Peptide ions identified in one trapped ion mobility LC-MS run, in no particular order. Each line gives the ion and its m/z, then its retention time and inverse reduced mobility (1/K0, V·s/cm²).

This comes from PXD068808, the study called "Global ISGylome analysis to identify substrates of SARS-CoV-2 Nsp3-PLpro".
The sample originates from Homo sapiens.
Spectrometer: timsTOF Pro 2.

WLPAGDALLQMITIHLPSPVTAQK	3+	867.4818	56.3	0.992
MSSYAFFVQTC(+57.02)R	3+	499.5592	38.3	0.776
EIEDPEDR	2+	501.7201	18.9	0.784
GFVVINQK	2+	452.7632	28.4	0.759
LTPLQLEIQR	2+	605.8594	36.9	0.874